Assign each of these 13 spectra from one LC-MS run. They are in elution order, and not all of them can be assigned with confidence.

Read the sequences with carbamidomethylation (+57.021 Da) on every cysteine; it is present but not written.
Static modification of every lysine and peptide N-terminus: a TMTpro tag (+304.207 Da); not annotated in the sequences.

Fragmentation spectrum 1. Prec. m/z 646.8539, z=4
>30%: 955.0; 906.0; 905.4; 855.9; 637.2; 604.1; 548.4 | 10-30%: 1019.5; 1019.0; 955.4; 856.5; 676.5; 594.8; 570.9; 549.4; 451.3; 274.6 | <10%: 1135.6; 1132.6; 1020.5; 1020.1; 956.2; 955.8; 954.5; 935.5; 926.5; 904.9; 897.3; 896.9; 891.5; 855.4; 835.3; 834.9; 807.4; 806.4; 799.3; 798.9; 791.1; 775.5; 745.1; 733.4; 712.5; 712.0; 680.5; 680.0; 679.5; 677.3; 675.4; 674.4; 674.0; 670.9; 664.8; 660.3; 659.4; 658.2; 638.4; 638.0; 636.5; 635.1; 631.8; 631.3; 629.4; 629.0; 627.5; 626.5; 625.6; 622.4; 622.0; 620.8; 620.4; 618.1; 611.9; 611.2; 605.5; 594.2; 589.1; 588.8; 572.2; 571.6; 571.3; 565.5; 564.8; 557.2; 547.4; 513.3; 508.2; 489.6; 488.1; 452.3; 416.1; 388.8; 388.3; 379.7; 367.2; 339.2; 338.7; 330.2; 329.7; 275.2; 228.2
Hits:
* GANGQ(deam)PALTTHDQNVVQPK 0.70
* GAN(deam)GQPALTTHDQNVVQPK 0.30
Source protein: Cytochrome (KY5_6931, A0A291QJP6)
Position in protein: 675-693
Fragment ions (top candidate):
451.3  y1
548.4  y2
676.5  y3
775.5  y4
388.3  y4^2
547.4  b3
733.4  b5
798.9  b13^2
855.9  b14^2
905.4  b15^2
955.0  b16^2
1019.0  b17^2
274.6  y2^2 or b3^2
452.3  y1 iso1
549.4  y2 iso1

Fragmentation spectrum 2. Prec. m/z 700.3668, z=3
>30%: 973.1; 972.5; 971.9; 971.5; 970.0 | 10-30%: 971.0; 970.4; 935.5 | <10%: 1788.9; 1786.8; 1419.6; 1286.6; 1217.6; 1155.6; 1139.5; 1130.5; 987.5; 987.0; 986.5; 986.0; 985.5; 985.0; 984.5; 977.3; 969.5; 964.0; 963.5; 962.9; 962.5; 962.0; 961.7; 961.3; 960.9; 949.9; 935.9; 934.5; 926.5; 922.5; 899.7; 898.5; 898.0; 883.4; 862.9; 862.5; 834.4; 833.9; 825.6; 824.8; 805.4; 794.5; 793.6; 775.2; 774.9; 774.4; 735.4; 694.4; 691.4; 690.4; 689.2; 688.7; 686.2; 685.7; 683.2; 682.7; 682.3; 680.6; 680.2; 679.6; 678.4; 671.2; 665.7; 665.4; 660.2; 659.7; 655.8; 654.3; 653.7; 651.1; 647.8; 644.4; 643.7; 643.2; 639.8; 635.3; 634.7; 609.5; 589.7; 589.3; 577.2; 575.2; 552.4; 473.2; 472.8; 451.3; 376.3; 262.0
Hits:
* AGGSTGFGSEELQTK and a sodium ion in place of a proton (+21.982 Da), position not fixed by the fragments 0.40
Fragment ions:
451.3  y1
552.4  y2
793.6  y4
472.8  y5^2
833.9  y13^2
862.5  y14^2
376.3  b1
653.7  b11^2
774.4  b13^2
794.5  y4 iso1

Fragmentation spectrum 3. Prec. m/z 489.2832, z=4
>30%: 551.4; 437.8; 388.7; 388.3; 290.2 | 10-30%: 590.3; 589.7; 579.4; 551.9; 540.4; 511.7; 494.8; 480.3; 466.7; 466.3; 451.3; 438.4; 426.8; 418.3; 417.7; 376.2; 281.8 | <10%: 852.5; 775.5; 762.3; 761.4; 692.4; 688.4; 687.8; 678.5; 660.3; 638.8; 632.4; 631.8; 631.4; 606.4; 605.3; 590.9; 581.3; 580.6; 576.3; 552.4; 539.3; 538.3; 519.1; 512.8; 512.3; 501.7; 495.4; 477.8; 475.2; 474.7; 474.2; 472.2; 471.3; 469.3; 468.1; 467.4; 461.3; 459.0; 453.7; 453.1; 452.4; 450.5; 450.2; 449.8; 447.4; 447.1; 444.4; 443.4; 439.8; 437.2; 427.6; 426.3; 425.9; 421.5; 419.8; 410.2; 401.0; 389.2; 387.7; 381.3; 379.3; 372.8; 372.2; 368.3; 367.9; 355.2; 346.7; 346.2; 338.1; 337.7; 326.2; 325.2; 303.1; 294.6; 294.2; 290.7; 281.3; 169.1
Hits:
* AASASCLGGVPVQK isolated at M+1 0.99
Mods: only the fixed ones
Chemical formula: C72[13C]14H147N19[15N]4O25S
Matched intensity: 50%
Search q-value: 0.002
Source protein: Secreted subtilisin-like protease (KY5_1732, A0A291Q4P7)
Position in protein: 208-221
Fragment ions:
451.3  y1
579.4  y2
290.2  y2^2
678.5  y3
775.5  y4
388.3  y4^2
437.8  y5^2
466.3  y6^2
494.8  y7^2
551.4  y8^2
631.4  y9^2
376.2  b1
605.3  b4
692.4  b5
852.5  b6
426.8  b6^2
511.7  b8^2
540.4  b9^2
589.7  b10^2
452.4  y1 iso1
580.6  y2 iso1
606.4  b4 iso1

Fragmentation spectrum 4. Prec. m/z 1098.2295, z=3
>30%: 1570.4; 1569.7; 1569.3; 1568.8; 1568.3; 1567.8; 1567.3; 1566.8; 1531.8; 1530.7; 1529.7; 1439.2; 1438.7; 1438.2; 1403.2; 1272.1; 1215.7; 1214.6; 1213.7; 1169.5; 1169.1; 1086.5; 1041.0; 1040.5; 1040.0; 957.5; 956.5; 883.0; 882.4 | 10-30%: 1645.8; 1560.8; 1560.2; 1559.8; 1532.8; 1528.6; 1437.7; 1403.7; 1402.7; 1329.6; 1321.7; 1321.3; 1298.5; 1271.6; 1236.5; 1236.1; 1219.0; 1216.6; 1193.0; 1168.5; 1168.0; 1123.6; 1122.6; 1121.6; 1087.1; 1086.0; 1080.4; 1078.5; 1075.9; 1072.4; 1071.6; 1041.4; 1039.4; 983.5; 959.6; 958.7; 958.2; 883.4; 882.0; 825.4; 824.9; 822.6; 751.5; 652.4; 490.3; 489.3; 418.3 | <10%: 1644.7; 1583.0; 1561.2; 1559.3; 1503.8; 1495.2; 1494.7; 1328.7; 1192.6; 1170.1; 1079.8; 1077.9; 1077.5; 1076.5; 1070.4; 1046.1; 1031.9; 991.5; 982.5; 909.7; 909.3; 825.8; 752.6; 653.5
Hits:
* LAYVASPDAALRDDAEDAADVCPLQAIR isolated at M+2 0.80
* LAYVASPDAALRDDAEDAADVCPLQ(deam)AIR isolated at M+1 0.20
Source protein: Ferredoxin (KY5_2587c, A0A291Q7Y2)
Position in protein: 33-60
Fragment ions (top candidate):
956.5  y8
1071.6  y9
1213.7  y11
1328.7  y12
1528.6  y14
958.2  y17^2
1086.0  y20^2
418.3  b1
489.3  b2
652.4  b3
751.5  b4
909.7  b6
1121.6  b8
1192.6  b9
882.4  b14^2
982.5  b16^2
1040.0  b17^2
1168.5  b20^2
1403.2  b24^2
822.6  b5 or y15^2
653.5  b3 iso1
752.6  b4 iso1
1072.4  y9 iso1

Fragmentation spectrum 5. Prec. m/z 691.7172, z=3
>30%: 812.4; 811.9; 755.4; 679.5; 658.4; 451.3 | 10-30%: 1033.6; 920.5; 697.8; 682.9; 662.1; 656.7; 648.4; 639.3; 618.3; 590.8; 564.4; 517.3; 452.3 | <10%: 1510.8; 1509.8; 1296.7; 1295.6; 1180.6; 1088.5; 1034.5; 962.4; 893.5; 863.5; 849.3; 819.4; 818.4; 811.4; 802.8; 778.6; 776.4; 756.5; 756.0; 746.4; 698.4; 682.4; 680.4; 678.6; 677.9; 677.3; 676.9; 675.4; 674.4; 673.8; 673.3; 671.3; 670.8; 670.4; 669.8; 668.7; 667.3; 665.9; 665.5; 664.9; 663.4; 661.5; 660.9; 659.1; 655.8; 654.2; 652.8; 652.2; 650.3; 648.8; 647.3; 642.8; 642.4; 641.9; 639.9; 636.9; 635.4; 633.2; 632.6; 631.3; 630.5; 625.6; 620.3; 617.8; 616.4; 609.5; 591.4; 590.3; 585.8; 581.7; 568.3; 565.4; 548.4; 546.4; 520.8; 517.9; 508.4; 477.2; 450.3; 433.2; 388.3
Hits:
* QLN(deam)DSGLFDVDIK 0.90
Mods: deamidation on N3
Chemical formula: C80[13C]14H151N17[15N]4O30
Matched intensity: 51%
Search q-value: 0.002
Source protein: Putative lipoprotein oligopeptide binding protein (KY5_1458c, A0A291Q4Q0)
Position in protein: 396-408
Fragment ions:
451.3  y1
564.4  y2
679.5  y3
778.6  y4
893.5  y5
433.2  b1
776.4  b4
863.5  b5
920.5  b6
1033.6  b7
517.3  b7^2
1180.6  b8
590.8  b8^2
1295.6  b9
648.4  b9^2
1509.8  b11
755.4  b11^2
811.9  b12^2
639.3  b9-18^2
697.8  b10^2 or y10-18^2
452.3  y1 iso1
565.4  y2 iso1
680.4  y3 iso1
1034.5  b7 iso1
1296.7  b9 iso1

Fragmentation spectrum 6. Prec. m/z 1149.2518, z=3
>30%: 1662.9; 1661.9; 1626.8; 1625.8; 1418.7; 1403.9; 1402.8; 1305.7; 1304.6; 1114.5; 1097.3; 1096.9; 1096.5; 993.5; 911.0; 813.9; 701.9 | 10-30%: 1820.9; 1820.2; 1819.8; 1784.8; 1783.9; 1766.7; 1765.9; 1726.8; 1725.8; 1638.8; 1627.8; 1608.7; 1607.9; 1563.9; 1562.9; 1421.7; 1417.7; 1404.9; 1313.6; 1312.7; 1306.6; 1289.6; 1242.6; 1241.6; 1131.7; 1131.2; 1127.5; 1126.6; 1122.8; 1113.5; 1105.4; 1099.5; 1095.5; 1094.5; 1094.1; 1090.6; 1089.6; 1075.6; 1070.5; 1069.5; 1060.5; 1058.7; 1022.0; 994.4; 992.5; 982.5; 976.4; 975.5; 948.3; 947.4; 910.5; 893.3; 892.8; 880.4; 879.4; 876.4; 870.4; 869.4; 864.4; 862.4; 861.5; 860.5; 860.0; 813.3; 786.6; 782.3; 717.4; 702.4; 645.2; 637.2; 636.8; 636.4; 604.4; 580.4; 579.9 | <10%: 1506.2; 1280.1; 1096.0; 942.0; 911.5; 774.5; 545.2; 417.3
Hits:
* EAVLGSEVSLICVGTPSEAN(deam)GSLSTTYLER isolated at M+1 0.90
Mods: deamidation on N20
Chemical formula: C141[13C]7H243N35[15N]2O54S
Matched intensity: 40%
Source protein: GDP-mannose 6-dehydrogenase (KY5_0166c, A0A291Q116)
Position in protein: 72-101
Fragment ions:
417.3  y3
580.4  y4
869.4  y7
982.5  y8
1069.5  y9
1126.6  y10
1241.6  y11
1312.7  y12
1625.8  y15
813.9  y15^2
864.4  y16^2
1783.9  y17
942.0  y18^2
1022.0  y19^2
604.4  b3
717.4  b4
774.5  b5
1089.6  b8
1289.6  b10
1402.8  b11
701.9  b11^2
1562.9  b12
1661.9  b13
911.0  b15^2
993.5  b17-18^2
870.4  y7 iso1
1090.6  b8 iso1
1127.5  y10 iso1
1242.6  y11 iso1
1313.6  y12 iso1
1403.9  b11 iso1
1563.9  b12 iso1
1626.8  y15 iso1
1662.9  b13 iso1
1784.8  y17 iso1

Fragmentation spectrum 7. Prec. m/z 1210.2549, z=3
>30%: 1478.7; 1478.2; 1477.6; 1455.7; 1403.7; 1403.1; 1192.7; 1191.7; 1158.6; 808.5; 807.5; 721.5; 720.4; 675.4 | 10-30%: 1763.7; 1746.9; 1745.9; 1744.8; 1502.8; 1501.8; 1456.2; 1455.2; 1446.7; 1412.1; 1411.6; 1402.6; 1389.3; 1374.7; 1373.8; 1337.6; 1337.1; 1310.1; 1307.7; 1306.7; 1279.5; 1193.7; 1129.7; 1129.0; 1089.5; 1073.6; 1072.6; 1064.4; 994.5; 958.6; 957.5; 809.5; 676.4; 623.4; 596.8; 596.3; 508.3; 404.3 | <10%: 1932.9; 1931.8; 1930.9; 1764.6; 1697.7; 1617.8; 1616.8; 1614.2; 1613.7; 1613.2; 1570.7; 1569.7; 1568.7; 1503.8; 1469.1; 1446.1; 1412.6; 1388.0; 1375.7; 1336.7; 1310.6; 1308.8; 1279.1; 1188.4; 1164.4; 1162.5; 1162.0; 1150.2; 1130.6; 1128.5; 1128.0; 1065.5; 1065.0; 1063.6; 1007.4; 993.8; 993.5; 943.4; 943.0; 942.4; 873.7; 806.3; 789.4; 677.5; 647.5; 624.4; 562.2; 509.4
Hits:
* VTGLPGQDGPFQ(deam)DGAWEDFDPTWSPDGK 0.80
* VTGLPGQ(deam)DGPFQDGAWEDFDPTWSPDGK 0.05
Source protein: TolB protein (KY5_0227c, A0A291Q171)
Position in protein: 182-209
Fragment ions (top candidate):
508.3  y2
623.4  y3
720.4  y4
807.5  y5
993.5  y6
1191.7  y8
596.3  y8^2
1306.7  y9
1568.7  y11
1697.7  y12
942.4  y13^2
1064.4  y16^2
1128.5  y17^2
1279.5  y20^2
1337.1  y21^2
1477.6  y24^2
1613.7  y27^2
404.3  b1
562.2  b3
675.4  b4
957.5  b7
1072.6  b8
1129.7  b9
1373.8  b11
1502.8  b12
1745.9  b15
873.7  b15^2
1931.8  b16
1162.0  b19^2
1412.1  b23^2
1455.2  b24^2
789.4  y5-18
1446.1  b24-18^2
647.5  a4
509.4  y2 iso1
624.4  y3 iso1
676.4  b4 iso1
721.5  y4 iso1
808.5  y5 iso1
958.6  b7 iso1
1073.6  b8 iso1
1130.6  b9 iso1
1307.7  y9 iso1
1569.7  y11 iso1
1746.9  b15 iso1
1932.9  b16 iso1

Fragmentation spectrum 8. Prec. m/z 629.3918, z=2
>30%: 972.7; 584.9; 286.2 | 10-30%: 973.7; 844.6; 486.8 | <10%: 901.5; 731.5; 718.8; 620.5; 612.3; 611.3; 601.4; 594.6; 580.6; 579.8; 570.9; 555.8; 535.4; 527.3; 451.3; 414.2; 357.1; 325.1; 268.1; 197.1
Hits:
* LAELLGAPVA 0.90
Mods: only the fixed ones
Chemical formula: C52[13C]7H101N11[15N]2O16
Matched intensity: 68%
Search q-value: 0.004
Source protein: Phosphoglycerate kinase (pgk, A0A291Q5S5)
Position in protein: 81-90
Fragment ions:
286.2  y3
414.2  y5
527.3  y6
731.5  b4
844.6  b5
901.5  b6
972.7  b7
268.1  y3-18
620.5  prec-18^2
973.7  b7 iso1

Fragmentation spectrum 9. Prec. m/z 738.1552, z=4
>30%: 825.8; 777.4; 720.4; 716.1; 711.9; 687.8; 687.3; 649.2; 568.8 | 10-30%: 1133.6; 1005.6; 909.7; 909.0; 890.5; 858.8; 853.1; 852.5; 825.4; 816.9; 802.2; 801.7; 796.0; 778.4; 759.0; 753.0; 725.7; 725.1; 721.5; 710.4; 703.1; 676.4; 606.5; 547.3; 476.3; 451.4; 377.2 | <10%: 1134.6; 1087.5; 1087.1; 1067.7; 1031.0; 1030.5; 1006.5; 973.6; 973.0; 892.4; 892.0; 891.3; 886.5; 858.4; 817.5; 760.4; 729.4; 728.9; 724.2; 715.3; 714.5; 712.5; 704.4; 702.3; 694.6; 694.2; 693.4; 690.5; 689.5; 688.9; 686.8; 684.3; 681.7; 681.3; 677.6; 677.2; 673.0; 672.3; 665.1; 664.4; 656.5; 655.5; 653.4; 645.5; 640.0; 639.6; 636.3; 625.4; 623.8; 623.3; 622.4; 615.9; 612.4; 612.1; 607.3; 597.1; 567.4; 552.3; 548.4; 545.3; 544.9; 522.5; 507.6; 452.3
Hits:
* GVN(deam)AATELAHHLLALQDITEAVTTR 0.85
Mods: deamidation on N3
Chemical formula: C122[13C]7H214N34[15N]2O42
Matched intensity: 42%
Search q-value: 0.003
Source protein: Putative peptidase (KY5_7738, A0A291QML6)
Position in protein: 200-224
Fragment ions:
377.2  y3
476.3  y4
547.3  y5
676.4  y6
777.4  y7
890.5  y8
1005.6  y9
1133.6  y10
716.1  y13^2
816.9  b13^2
545.3  b13^3
852.5  b14^2
568.8  b14^3
909.0  b15^2
649.2  b16^3
1030.5  b17^2
687.8  b17^3
759.0  b19^3
825.8  b21^3
778.4  y7 iso1
891.3  y8 iso1
1006.5  y9 iso1
1134.6  y10 iso1

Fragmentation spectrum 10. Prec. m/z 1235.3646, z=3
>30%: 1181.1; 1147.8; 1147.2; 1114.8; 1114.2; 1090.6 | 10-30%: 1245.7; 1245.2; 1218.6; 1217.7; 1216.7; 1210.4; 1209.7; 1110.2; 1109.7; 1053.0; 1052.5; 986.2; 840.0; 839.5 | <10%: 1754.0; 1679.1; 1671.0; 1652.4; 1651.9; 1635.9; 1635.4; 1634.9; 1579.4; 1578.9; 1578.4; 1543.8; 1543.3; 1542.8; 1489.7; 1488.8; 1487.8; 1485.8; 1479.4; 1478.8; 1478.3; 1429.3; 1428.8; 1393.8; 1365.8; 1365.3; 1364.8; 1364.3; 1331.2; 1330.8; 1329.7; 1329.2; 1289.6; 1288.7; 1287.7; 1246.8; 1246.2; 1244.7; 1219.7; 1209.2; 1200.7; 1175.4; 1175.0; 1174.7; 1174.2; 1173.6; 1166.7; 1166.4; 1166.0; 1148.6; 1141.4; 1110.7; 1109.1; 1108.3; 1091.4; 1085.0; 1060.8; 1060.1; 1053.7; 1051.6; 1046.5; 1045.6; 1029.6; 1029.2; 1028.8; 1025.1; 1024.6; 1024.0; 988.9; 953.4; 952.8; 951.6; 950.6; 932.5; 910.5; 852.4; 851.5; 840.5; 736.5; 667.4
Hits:
* VSSGTPVITVKPNSAAVEAAPAAGAVEALAVTF 0.90
Mods: only the fixed ones
Chemical formula: C154[13C]14H277N37[15N]4O51
Matched intensity: 15%
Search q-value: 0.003
Source protein: Electron transfer flavoprotein, alpha subunit (KY5_0896c, A0A291Q368)
Position in protein: 142-174
Fragment ions:
1216.7  y13
1287.7  y14
1487.8  y16
736.5  b5
932.5  b7
1045.6  b8
1245.7  b10
839.5  b11^2
1109.7  b17^2
1209.7  b19^2
1244.7  b20^2
1217.7  a10
1488.8  y16 iso1

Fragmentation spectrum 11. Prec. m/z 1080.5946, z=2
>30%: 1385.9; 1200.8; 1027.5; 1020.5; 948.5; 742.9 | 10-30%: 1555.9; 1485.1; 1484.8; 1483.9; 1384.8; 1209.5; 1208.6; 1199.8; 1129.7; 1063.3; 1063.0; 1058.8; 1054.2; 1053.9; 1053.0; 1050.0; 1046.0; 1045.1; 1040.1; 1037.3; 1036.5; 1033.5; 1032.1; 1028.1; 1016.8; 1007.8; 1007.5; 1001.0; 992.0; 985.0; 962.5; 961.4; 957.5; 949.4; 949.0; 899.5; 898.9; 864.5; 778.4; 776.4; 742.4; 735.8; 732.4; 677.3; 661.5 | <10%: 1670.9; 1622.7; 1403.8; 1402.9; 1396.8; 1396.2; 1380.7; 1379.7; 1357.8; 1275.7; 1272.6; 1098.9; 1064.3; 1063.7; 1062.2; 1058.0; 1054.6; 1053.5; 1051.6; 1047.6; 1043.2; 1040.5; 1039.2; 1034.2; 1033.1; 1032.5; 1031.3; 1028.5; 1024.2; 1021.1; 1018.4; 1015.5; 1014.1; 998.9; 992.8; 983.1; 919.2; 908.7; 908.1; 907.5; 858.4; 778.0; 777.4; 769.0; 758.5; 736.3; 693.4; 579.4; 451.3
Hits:
* VQLLQELAGQVADGSVSAA 0.70
Fragment ions:
677.3  y8
776.4  y9
961.4  y11
1032.5  y12
1402.9  y15
758.5  b4
1199.8  b8
1384.8  b10
1483.9  b11

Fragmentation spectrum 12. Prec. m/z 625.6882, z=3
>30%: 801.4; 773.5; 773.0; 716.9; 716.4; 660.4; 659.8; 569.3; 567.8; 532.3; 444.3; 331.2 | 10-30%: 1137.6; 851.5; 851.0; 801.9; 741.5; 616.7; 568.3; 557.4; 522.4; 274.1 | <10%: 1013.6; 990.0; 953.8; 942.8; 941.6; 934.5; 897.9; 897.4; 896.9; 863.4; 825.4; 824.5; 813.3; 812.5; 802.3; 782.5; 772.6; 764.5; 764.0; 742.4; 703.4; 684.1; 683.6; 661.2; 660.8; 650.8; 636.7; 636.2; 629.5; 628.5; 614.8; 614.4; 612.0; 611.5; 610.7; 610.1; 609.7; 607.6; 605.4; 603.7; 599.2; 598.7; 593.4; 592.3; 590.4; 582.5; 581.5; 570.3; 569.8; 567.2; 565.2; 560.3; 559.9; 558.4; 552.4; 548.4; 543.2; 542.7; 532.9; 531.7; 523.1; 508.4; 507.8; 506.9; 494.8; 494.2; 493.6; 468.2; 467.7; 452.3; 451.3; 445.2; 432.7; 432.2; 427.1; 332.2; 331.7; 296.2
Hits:
* TAGDDVAEALALLGVR 0.90
Mods: only the fixed ones
Chemical formula: C75[13C]7H140N20[15N]2O27
Matched intensity: 55%
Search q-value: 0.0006
Fragment ions:
274.1  y2
331.2  y3
444.3  y4
557.4  y5
628.5  y6
741.5  y7
812.5  y8
941.6  y9
863.4  b6
934.5  b7
467.7  b7^2
532.3  b8^2
567.8  b9^2
659.8  b11^2
716.4  b12^2
773.0  b13^2
801.4  b14^2
851.0  b15^2
445.2  y4 iso1
558.4  y5 iso1
742.4  y7 iso1
942.8  y9 iso1

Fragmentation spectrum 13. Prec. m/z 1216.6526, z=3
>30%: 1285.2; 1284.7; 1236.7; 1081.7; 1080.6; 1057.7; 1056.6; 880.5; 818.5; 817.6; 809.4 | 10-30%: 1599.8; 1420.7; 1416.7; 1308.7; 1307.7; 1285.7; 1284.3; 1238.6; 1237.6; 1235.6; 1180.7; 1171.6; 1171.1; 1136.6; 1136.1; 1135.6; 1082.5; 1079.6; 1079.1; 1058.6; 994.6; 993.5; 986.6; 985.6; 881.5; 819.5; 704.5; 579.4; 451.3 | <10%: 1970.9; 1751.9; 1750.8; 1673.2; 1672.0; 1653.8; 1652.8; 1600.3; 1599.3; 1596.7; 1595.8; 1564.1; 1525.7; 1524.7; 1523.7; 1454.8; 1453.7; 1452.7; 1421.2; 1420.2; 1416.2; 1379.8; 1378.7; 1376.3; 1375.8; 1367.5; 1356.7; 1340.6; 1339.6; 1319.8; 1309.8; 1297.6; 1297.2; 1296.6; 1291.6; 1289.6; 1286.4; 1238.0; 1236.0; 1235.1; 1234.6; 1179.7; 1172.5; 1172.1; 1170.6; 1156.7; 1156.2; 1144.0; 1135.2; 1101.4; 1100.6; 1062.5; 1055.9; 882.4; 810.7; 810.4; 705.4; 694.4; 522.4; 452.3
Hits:
* AGGTLLPAAPGTETEWLDALAAGVSLADDGAK isolated at M+1 0.99
Mods: only the fixed ones
Chemical formula: C149[13C]14H262N36[15N]4O53
Matched intensity: 53%
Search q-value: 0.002
Source protein: NADH-quinone oxidoreductase (KY5_4713, A0A291QDF5)
Position in protein: 447-478
Fragment ions:
451.3  y1
522.4  y2
579.4  y3
694.4  y4
809.4  y5
880.5  y6
993.5  y7
1080.6  y8
1179.7  y9
1236.7  y10
1307.7  y11
1378.7  y12
704.5  b5
817.6  b6
985.6  b8
1056.6  b9
1135.2  b20^2
1171.1  b21^2
1234.6  b23^2
1284.3  b24^2
1062.5  y8-18
452.3  y1 iso1
705.4  b5 iso1
810.4  y5 iso1
818.5  b6 iso1
881.5  y6 iso1
986.6  b8 iso1
994.6  y7 iso1
1057.7  b9 iso1
1081.7  y8 iso1
1237.6  y10 iso1
1379.8  y12 iso1

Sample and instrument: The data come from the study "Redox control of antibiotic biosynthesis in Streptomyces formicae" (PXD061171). The origin of the sample is Streptomyces formicae. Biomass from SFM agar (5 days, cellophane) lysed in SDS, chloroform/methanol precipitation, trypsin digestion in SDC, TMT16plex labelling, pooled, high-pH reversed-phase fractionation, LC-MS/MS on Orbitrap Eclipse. Experimental condition: material: whole-cell biomass; medium: SFM agar; time: 5 days growth. Cleaved with trypsin. Peptides were fragmented with CID and the spectra were recorded on Orbitrap Eclipse. Low-resolution MS/MS; allow 0.5 m/z on fragment masses.